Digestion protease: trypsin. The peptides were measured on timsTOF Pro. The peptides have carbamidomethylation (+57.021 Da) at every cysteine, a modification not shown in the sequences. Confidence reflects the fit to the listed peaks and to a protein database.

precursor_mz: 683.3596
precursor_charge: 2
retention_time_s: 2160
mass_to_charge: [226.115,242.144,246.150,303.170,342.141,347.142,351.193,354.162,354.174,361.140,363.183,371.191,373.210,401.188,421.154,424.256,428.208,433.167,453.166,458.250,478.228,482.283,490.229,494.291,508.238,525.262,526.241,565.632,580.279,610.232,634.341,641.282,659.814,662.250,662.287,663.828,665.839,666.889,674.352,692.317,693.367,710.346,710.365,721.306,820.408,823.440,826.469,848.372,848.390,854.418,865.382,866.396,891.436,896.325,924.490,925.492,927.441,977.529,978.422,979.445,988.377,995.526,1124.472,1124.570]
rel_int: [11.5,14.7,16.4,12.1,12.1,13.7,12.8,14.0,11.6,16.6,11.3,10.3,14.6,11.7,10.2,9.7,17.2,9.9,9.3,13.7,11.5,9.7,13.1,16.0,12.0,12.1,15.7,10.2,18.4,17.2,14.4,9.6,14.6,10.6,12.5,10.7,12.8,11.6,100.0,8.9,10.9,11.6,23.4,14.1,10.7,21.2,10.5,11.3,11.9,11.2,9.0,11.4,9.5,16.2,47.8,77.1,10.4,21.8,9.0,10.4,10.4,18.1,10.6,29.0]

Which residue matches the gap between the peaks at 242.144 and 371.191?
Taking the difference yields 129.047, in agreement with glutamate (E), residue mass 129.043.

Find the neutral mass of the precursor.
Mass (neutral) 1364.705 Da, computed as (m/z − 1.00728) × 2.

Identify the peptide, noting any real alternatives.
QLEATISEAYIK
Estimated probability: 0.99
Alternative assignments: n/a

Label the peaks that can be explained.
{"242.144": "b2", "354.162": "b3-NH3", "371.191": "b3", "494.291": "y4", "525.262": "b5-H2O", "526.241": "b5-NH3", "674.352": "prec-H2O++", "710.365": "y6", "823.440": "y7", "854.418": "b8-H2O", "924.490": "y8", "977.529": "y9-H2O", "995.526": "y9", "1124.570": "y10"}

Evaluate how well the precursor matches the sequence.
Error -10.3 ppm vs. calculated m/z 683.3666.

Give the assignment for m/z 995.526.
The peak at m/z 995.526 is assigned to y9, which represents the last 9 residues (ATISEAYIK), charge 1+.